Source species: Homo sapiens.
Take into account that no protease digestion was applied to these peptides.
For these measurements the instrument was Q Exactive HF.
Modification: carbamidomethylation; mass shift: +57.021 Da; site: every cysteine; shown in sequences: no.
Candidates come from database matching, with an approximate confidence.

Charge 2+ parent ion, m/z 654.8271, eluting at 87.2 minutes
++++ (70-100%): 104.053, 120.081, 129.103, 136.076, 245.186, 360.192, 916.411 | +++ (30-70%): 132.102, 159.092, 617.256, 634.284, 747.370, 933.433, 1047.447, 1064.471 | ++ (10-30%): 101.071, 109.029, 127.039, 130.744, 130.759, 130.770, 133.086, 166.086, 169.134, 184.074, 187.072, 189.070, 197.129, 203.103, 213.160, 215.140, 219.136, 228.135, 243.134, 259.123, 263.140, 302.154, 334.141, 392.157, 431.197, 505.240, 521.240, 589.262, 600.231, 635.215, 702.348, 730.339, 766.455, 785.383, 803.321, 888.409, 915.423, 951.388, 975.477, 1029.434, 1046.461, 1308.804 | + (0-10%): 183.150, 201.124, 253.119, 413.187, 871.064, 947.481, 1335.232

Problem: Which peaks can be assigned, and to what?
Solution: y(2) at 245.186, M immonium at 104.053, Y immonium at 136.076, b(8)-17 at 916.411, b(8) at 933.433, y(1) at 132.102, b(9)-17 at 1047.447, b(5) at 634.284, b(6) at 747.370, b(9) at 1064.471, b(5)-17 at 617.256, b(6)-17 at 730.339, a(2) at 215.140, b(2) at 243.134, int(GMI) at 302.154, int(IEGM) at 431.197, b(8)-18 at 915.423, b(9)-18 at 1046.461, int(YNNI) at 505.240, int(EG) at 187.072, int(YNN) at 392.157, int(NI) at 228.135, int(GM) at 189.070

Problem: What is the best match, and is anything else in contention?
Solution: LEYNNIEGMIL (99%)

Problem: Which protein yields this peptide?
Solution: Eukaryotic translation initiation factor 2 subunit 1 (EIF2S1, P05198), residues 37 to 47.

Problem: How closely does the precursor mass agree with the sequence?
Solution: The calculated m/z is 654.8288, so the error is -2.7 ppm.

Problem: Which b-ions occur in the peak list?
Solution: b2, b5, b6, b8 and b9.

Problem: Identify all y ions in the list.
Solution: y1 and y2.